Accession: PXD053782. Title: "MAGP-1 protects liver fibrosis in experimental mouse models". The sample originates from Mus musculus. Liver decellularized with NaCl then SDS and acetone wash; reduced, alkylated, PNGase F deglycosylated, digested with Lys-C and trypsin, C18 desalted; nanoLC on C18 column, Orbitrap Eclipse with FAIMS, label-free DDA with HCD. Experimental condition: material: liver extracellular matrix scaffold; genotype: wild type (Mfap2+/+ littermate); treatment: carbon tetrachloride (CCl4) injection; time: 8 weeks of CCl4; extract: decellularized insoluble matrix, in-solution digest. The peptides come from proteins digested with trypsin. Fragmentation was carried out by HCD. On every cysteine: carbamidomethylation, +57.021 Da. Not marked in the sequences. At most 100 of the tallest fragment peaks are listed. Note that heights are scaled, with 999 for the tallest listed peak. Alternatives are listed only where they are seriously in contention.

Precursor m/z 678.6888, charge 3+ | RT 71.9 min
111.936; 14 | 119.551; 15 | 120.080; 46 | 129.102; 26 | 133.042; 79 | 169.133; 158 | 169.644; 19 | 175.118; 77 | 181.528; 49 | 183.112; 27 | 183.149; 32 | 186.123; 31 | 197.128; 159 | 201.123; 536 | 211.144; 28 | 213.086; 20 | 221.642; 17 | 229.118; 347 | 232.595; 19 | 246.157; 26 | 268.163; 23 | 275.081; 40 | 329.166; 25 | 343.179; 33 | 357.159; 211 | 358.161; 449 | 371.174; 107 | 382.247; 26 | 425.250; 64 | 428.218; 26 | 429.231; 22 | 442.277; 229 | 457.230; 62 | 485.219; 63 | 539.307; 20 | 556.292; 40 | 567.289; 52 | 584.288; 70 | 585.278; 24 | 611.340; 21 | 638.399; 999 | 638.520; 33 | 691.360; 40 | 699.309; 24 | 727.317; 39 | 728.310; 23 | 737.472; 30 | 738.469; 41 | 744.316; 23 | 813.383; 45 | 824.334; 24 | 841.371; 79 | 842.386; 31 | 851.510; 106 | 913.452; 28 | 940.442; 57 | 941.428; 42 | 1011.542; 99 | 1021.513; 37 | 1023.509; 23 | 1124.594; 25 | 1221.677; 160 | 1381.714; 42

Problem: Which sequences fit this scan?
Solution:
1) DIQ[Deamidated]VPVCPLCNVPVPVAR, high

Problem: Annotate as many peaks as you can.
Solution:
- imm(C(cam)), 133.042
- int(VP-CO), 169.133
- y1, 175.118
- int(PL-CO), 183.149
- int(VP), 197.128
- a2, 201.123
- int(PL), 211.144
- y4++, 221.642
- b2, 229.118
- y2, 246.157
- int(PVA), 268.163
- int(CN), 275.081
- int(PVC), 357.159
- b3, 358.161
- int(CPL), 371.174
- y4-NH3, 425.250
- y4, 442.277
- b4, 457.230
- int(PLCN), 485.219
- int(PLCNV), 584.288
- y11++, 611.340
- y6, 638.399
- y12++, 691.360
- y7, 737.472
- b7, 813.383
- y8, 851.510
- y9, 1011.542
- b9, 1023.509
- y11, 1221.677
- y12, 1381.714